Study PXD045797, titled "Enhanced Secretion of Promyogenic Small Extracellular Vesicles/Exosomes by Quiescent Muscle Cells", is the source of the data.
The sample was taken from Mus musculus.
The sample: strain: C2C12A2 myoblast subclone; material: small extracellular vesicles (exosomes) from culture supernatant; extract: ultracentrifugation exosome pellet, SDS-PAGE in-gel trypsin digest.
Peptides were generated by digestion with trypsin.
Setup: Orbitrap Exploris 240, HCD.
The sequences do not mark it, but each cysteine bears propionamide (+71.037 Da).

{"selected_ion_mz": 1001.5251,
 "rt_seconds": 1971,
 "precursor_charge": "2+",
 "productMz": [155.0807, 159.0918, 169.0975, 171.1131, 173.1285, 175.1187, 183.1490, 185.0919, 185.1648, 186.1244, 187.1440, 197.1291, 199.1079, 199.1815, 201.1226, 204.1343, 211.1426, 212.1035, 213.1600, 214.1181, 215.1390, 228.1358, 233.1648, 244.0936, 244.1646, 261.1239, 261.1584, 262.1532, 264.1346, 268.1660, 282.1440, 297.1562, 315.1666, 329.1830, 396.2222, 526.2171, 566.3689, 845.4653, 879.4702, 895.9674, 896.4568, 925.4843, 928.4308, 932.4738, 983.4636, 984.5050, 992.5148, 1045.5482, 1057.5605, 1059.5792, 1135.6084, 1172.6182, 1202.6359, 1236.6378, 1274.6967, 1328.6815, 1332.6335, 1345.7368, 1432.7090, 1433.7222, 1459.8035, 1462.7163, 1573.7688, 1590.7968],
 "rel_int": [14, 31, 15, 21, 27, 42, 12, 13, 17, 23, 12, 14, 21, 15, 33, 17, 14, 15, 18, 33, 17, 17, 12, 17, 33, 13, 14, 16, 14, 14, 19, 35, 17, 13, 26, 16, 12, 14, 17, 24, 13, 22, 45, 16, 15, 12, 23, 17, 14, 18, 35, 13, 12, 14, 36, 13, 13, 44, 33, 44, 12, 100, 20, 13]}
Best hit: DEPTTLATNTLDLNSVLGK (moderate)
Neutral mass: 2001.036 Da
Peak labels: 204.1343 (y2 +GK); 845.4653 (y8); 1274.6967 (y12); 1345.7368 (y13 +A); 879.4702 (y17^2); 186.1244 (y2-H2O); 1328.6815 (y13-NH3); 526.2171 (b5-H2O); 992.5148 (parent-H2O^2)